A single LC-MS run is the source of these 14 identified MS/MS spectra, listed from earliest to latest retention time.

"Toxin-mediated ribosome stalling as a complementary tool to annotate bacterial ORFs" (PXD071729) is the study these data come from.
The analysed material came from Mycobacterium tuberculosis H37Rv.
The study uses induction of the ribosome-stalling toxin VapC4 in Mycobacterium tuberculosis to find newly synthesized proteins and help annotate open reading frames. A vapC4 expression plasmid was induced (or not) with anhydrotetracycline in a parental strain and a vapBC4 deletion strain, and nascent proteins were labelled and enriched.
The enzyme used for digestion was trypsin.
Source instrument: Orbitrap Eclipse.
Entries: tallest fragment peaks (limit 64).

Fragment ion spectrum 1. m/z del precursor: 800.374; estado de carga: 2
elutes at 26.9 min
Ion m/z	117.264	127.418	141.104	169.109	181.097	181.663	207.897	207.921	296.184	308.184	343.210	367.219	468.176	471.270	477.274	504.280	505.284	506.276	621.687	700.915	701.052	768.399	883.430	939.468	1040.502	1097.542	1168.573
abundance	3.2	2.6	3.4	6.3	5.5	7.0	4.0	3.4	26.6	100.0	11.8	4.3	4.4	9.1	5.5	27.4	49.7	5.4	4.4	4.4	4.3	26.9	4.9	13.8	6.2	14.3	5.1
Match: TTNDAGTGNPAEQPAR - 90%
Molecular formula: C63H102N22O27; Cleavages seen: 6 of 15; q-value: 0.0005; Species: Mycobacterium tuberculosis
Explained peaks:
y7 768.399
y11 1097.542
y9 939.468
y3 343.210
y4 471.270
y12 1168.573

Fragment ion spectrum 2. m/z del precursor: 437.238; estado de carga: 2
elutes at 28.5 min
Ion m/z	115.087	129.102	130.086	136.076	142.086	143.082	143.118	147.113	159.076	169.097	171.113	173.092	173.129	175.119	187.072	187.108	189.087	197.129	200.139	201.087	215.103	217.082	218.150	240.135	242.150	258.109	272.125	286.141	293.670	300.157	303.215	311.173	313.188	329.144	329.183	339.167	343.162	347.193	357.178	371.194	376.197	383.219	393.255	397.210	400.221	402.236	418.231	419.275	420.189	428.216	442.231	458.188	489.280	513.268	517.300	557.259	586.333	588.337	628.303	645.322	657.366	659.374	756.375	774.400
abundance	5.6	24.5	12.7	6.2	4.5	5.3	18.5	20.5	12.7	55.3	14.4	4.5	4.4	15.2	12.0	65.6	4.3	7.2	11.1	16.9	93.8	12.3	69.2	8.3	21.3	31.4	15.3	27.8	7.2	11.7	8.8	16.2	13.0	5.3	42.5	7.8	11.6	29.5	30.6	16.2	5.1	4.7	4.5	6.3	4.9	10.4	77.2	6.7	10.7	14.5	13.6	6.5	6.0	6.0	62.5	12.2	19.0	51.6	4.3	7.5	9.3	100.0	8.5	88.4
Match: VDAAVAEAK - 99%
Molecular formula: C37H64N10O14; Cleavages seen: 8 of 8; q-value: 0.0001; Species: Mycobacterium tuberculosis
Explained peaks:
y7 659.374
b2 215.103
y8 774.400
y4 418.231
y2 218.150
a2 187.108
y5 517.300
y6 588.337
y3-H2O 329.183
int DAA 258.109
b4 357.178
y3 347.193
b3 286.141
y1-H2O 129.102
int AAV 242.150
y1 147.113
int AV-CO 143.118
int AE 201.087
int AVAE 371.194
int AEA 272.125
int AV 171.113
int AAVA 313.188
int DA-CO 159.076
y1-NH3 130.086
int DA 187.072
int VAE 300.157
y2-H2O 200.139
b4-H2O 339.167
int AA-CO 115.087
int AA 143.082
y4-H2O 400.221
int AE-CO 173.092

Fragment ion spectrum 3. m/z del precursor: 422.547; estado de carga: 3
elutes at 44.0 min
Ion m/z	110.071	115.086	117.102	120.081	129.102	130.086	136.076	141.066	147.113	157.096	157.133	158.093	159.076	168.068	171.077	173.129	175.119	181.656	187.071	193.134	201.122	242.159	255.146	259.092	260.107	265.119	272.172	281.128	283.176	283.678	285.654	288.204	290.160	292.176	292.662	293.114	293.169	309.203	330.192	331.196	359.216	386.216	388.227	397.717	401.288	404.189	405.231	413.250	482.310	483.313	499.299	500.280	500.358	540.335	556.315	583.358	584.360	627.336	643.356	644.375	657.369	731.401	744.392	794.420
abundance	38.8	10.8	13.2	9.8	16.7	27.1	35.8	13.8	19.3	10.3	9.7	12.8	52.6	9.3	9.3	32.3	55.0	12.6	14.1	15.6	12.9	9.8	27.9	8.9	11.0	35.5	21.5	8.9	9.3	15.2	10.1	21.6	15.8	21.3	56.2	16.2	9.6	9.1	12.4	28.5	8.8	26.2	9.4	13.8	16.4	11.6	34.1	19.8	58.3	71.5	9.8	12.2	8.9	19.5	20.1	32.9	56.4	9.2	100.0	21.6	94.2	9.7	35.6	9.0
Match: DADGLHPTNLGR - 90%
Molecular formula: C52H84N18O19; Cleavages seen: 5 of 11; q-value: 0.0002; Species: Mycobacterium tuberculosis
Explained peaks:
y6 657.369
y1 175.119
a2 159.076
H immonium 110.071
b2 187.071
y7^2+ 397.717
y1-NH3 158.093
b8^2+ 404.189
y7 794.420

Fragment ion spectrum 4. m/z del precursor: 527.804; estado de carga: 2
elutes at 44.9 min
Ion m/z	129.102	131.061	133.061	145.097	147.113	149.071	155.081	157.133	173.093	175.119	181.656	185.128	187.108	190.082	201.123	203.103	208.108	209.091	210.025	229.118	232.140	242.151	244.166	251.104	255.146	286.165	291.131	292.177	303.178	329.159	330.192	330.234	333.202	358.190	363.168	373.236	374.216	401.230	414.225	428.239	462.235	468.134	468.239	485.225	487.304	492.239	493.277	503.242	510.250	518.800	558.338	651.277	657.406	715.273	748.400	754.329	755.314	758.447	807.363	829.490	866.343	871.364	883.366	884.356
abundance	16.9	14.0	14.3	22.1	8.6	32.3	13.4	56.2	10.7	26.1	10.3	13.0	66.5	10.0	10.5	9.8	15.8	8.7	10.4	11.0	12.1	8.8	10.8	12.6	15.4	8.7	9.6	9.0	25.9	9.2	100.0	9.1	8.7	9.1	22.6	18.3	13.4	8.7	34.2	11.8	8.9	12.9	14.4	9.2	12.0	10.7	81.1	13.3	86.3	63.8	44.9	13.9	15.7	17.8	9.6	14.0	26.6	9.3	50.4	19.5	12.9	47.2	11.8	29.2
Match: QPATVAIAAGR - 99%
Molecular formula: C45H79N15O14; Cleavages seen: 9 of 10; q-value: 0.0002; Species: Mycobacterium tuberculosis
Explained peaks:
prec-H2O^2+ 518.800
y6 558.338
y1 175.119
y3 303.178
y9 829.490
b2-H2O 208.108
y7 657.406
y4 374.216
y2 232.140
y5 487.304
y8 758.447
b2-NH3 209.091

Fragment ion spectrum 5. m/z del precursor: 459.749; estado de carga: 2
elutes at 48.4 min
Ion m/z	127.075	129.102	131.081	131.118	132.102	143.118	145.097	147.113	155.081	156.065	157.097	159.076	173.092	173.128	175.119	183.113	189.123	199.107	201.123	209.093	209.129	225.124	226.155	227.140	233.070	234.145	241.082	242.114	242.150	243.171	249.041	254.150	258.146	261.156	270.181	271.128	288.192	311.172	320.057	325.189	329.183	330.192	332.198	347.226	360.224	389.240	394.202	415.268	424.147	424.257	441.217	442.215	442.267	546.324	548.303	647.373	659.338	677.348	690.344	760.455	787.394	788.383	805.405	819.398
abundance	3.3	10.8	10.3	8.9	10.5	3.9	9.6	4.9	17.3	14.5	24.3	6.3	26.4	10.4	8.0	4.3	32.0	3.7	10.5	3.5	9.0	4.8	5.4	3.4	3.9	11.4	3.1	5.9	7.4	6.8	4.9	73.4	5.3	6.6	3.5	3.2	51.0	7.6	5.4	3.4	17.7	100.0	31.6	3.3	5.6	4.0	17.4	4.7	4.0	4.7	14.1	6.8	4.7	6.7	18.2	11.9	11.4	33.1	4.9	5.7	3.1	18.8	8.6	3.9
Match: IQEGSGLSK - 99%
Molecular formula: C38H67N11O15; Cleavages seen: 6 of 8; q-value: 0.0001; Species: Mycobacterium tuberculosis
Explained peaks:
y7 677.348
y8-NH3 788.383
y6 548.303
y8-H2O^2+ 394.202
y7-H2O 659.338
y2 234.145
y1-H2O 129.102
y8 805.405
b2 242.150
y1 147.113
b2-NH3 225.124
y3 347.226
y8-H2O 787.394

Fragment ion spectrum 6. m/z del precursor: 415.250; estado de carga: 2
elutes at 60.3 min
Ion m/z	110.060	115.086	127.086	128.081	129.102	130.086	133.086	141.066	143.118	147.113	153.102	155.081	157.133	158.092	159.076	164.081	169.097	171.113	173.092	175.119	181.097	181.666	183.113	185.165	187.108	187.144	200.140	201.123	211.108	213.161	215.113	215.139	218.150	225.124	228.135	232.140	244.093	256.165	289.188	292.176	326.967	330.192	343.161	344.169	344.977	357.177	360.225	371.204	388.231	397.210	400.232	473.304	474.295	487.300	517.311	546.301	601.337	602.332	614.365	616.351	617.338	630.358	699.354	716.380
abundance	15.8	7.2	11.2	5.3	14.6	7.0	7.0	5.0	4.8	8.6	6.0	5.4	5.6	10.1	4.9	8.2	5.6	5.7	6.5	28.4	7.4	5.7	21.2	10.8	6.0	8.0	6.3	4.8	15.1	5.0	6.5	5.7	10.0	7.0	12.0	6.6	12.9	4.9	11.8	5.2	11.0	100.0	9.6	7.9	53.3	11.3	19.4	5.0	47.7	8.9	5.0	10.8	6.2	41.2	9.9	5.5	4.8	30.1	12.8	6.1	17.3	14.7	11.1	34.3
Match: VLAAATGAR - 90%
Molecular formula: C35H64N12O11; Cleavages seen: 3 of 8; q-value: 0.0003; Species: Mycobacterium tuberculosis
Explained peaks:
y1 175.119
y7 617.338
a2 185.165
y1-NH3 158.092
y6 546.301
b2 213.161

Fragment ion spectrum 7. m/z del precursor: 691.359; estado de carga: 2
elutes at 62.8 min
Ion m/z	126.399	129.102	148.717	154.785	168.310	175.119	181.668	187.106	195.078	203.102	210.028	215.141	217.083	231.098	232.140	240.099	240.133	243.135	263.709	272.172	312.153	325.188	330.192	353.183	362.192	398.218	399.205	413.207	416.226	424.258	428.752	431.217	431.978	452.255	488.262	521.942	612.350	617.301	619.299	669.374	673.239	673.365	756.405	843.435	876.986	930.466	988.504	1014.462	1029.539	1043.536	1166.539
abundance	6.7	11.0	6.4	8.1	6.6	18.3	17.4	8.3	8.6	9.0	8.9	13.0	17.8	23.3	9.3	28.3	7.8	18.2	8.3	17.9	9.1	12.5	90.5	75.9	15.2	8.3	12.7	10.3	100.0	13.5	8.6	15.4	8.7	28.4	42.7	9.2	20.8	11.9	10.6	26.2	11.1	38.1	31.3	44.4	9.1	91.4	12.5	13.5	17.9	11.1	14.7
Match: (pyro)-QQLVSSSGPVPSGR - 99%
Molecular formula: C58H96N18O21; Cleavages seen: 10 of 13; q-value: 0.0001; Species: Mycobacterium tuberculosis
Explained peaks:
y4 416.226
y10 930.466
b3 353.183
y9 843.435
y8 756.405
b4 452.255
b2 240.099
y7 669.374
y6 612.350
y1 175.119
y11 1029.539
a4 424.258
y4-NH3 399.205
a3 325.188
y2 232.140
int VS 187.106
y4-H2O 398.218

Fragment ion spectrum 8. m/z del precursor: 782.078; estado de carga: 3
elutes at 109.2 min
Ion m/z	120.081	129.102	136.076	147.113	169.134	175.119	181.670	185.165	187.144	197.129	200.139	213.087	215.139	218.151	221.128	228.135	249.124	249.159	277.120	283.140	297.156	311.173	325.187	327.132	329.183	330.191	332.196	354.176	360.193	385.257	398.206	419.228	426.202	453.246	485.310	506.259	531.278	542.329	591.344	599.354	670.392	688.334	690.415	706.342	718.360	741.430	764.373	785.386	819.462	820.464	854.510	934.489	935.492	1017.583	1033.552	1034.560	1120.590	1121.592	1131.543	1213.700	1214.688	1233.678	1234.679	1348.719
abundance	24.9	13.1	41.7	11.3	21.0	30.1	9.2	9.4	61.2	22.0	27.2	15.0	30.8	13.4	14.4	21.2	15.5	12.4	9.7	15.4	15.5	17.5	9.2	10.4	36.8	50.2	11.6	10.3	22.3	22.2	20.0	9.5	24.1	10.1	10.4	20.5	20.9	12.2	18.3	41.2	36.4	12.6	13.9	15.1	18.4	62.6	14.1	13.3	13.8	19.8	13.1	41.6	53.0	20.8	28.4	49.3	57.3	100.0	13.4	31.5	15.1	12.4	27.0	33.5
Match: GASIYDVPDGGVPVYIAAGGPAVAK - 99%
Molecular formula: C107H166N26O33; Cleavages seen: 12 of 24; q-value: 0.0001; Species: Mycobacterium tuberculosis
Explained peaks:
y9 741.430
Y immonium 136.076
y7 599.354
b4 329.183
y8 670.392
y13 1213.700
y2-H2O 200.139
int PDGGV 426.202
int PVY 360.193
y11 1017.583
b4-H2O 311.173
int AGGP 283.140
b7 706.342
b12 1131.543
y2 218.151
b8-H2O 785.386
y1-H2O 129.102
y10 854.510
b7-H2O 688.334
y6 542.329
y1 147.113
y5 485.310
int PDGG 327.132
int YIAA 419.228
int GPAV 325.187
Looks chimeric with: TLNLSVDEVLTTTR [z=2] - y1 175.119, b2 215.139, y5 591.344, y6 690.415, y7 819.462, y8 934.489, y9 1033.552, y10 1120.590, y11 1233.678

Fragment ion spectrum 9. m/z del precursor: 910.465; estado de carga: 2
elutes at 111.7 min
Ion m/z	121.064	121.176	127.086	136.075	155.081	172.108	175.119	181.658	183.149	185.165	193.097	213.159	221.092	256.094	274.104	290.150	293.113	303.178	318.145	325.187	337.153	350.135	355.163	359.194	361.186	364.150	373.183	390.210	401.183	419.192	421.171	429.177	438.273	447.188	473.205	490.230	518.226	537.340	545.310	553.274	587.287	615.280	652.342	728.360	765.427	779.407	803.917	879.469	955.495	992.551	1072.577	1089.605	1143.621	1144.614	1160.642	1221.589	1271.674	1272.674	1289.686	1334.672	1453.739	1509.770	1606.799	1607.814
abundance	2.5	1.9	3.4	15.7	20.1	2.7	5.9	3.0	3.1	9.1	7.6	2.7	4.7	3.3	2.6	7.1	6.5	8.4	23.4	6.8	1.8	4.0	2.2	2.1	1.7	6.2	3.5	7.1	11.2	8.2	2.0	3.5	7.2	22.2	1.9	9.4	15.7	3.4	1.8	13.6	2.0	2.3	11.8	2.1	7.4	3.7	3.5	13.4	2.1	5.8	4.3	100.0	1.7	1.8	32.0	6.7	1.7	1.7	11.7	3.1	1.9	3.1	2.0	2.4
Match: GTDIVLGGNVDFLTDQR - 90%
Molecular formula: C78H126N22O28; Cleavages seen: 6 of 16; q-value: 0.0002; Species: Mycobacterium tuberculosis
Explained peaks:
y3-NH3 401.183
y2 303.178
y11 1221.589
y1 175.119
y6 779.407
b3-H2O 256.094
y12 1334.672
b3 274.104

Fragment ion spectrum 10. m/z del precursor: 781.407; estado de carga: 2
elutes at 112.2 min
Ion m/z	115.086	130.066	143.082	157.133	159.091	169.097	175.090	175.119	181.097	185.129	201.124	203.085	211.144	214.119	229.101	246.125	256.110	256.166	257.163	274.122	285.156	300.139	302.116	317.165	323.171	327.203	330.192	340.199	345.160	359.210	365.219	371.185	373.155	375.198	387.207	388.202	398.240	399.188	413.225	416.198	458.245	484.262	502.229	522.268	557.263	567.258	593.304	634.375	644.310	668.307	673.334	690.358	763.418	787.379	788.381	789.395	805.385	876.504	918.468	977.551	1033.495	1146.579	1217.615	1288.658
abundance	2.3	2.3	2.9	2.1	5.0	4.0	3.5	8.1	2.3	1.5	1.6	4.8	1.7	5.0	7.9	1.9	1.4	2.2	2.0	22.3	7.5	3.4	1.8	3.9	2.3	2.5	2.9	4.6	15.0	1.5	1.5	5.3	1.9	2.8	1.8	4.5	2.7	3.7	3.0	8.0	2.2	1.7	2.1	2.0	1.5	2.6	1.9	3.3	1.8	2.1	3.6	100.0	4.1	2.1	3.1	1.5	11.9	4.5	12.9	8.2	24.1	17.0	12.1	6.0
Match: (pyro)-QSLSWTLESSSLLK - 90%
Molecular formula: C70H112N16O24; Cleavages seen: 5 of 13; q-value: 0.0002; Species: Mycobacterium tuberculosis
Explained peaks:
y9 977.551
W immonium 159.091
y8 876.504
y7 763.418
b4 399.188
y6 634.375
b5-H2O 567.258
b6-H2O 668.307
Looks chimeric with: AAMAALDIDPAFAER [z=2] - b2 143.082, y1 175.119, b3 274.122, b4 345.160, y3 375.198, b5 416.198, y4 522.268, y5 593.304, b7 644.310, y6 690.358, y7 805.385, y8 918.468, y9 1033.495, y10 1146.579, y11 1217.615, y12 1288.658

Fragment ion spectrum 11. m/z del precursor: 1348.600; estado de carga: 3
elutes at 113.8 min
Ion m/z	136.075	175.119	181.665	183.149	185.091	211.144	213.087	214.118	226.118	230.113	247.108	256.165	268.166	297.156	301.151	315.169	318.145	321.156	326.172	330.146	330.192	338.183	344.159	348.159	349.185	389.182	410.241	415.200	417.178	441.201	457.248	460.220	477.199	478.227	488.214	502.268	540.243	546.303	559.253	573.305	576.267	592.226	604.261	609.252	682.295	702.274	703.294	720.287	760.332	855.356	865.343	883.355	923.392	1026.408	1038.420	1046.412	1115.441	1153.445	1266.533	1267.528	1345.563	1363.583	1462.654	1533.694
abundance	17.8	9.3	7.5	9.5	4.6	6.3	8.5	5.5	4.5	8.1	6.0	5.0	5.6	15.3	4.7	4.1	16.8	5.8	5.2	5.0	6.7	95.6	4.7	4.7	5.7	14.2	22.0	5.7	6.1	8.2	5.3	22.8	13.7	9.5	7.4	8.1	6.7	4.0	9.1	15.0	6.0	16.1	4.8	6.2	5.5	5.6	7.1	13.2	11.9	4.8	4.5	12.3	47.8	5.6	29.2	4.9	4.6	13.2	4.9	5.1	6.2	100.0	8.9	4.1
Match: AAAYTIPSYEDQYYSPDFGAATGAAVPLDDYGYSDYR - 90%
Molecular formula: C184H251N41O63; Cleavages seen: 13 of 36; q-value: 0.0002; Species: Mycobacterium tuberculosis
Explained peaks:
y11 1363.583
y2 338.183
y7 923.392
y8 1038.420
b5-H2O 460.220
Y immonium 136.075
int PSYED 592.226
b6-H2O 573.305
int PSYE 477.199
y9 1153.445
int PSYEDQ 720.287
y6 760.332
int IP-CO 183.149
b5 478.227
y1 175.119
int PDFGAA 559.253
y12 1462.654
int PD 213.087
int PLDD 441.201
int ATG 230.113
int PDFGA 488.214
y4 540.243
int IP 211.144
y11-H2O 1345.563
int PDFG 417.178
y2-NH3 321.156
int AVP 268.166
y11^2+ 682.295
b3 214.118
int PLD 326.172
y10 iso1 1267.528
int PSY-H2O 330.146
y10 1266.533
int PLDDY 604.261
int PSY 348.159
int GAAT 301.151
int PS 185.091
y13 1533.694

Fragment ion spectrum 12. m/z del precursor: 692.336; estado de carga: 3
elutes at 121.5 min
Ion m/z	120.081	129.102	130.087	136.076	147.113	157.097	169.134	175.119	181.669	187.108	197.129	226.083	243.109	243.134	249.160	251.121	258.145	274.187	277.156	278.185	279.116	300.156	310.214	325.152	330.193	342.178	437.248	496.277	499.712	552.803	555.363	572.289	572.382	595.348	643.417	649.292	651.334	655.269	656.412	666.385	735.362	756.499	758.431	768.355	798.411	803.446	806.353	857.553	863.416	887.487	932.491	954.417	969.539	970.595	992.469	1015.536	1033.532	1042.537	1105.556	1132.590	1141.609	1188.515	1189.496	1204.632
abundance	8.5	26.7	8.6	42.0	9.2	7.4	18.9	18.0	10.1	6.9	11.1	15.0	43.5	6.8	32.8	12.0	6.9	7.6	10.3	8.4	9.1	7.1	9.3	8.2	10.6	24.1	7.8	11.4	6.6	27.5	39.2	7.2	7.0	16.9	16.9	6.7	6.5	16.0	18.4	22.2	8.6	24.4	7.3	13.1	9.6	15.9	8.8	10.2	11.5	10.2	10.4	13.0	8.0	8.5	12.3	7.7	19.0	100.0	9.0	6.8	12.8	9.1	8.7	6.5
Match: HSDTDVLEGYAEAQLDAIK - 90%
Molecular formula: C89H139N23O34; Cleavages seen: 6 of 18; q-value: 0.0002; Species: Mycobacterium tuberculosis
Explained peaks:
Y immonium 136.076
y1-H2O 129.102
b6 655.269
b7 768.355
b9 954.417
y8 887.487
y1 147.113
b11 1188.515
y1-NH3 130.087
y7 758.431

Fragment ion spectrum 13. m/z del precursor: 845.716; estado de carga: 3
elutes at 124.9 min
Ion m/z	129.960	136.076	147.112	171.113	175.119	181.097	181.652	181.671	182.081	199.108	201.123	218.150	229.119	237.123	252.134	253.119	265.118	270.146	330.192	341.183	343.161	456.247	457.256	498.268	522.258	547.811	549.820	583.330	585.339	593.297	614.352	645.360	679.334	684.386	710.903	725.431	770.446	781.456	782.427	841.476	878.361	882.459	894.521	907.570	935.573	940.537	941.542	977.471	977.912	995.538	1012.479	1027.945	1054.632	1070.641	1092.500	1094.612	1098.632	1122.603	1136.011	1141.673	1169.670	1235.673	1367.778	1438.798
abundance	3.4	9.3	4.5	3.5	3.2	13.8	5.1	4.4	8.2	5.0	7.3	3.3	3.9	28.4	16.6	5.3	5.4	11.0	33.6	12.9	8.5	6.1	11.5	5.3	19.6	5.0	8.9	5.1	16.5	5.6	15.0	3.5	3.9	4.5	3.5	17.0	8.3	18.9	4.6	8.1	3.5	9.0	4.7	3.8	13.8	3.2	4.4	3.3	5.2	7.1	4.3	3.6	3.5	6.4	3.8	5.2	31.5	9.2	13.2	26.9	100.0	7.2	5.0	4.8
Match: TYSC(cam)AYFERDDMTLHEAQVAK - 90%
Molecular formula: C109H163N29O37S2; Cleavages seen: 8 of 20; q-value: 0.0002; Species: Mycobacterium tuberculosis
Explained peaks:
a2 237.123
y19^2+ 1136.011
Y immonium 136.076
y2-NH3 201.123
b2 265.118
y7 782.427
y1 147.112
y17^2+ 1012.479
y12^2+ 679.334
y18^2+ 1092.500
y6 645.360
y2 218.150

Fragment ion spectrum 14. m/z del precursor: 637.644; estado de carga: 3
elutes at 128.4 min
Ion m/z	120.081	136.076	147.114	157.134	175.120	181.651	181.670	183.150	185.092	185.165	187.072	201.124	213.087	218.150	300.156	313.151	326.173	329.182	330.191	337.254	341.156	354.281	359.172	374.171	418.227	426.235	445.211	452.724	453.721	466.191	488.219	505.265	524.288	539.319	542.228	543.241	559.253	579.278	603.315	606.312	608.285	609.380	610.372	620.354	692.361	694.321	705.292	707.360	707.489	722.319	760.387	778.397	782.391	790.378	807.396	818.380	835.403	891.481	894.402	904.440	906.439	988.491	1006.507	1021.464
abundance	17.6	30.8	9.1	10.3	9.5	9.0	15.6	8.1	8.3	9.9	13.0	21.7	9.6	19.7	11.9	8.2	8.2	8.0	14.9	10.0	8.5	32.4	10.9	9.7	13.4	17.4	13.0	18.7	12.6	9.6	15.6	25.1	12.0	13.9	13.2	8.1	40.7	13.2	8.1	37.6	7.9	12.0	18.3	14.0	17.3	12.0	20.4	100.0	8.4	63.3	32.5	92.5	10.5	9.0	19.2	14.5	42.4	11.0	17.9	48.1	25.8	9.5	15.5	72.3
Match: YNQLDPYLPDLLMC(cam)R - 90%
Molecular formula: C85H131N21O25S2; Cleavages seen: 7 of 14; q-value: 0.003; Species: Mycobacterium tuberculosis
Explained peaks:
y7 904.440
Y immonium 136.076
y6 807.396
y7^2+ 452.724
b7 894.402
y5 692.361
y4 579.278
y3 466.191
y1 175.120
Looks chimeric with: NPFEAYLADIATTSAEAK [z=3] - y1 147.114, y2 218.150, b3 359.172, b4 488.219, y5 505.265, b5 559.253, y6 606.312, y7 707.360, b6 722.319, y8 778.397, b7 835.403, y9 891.481, b8 906.439, y10 1006.507, b9 1021.464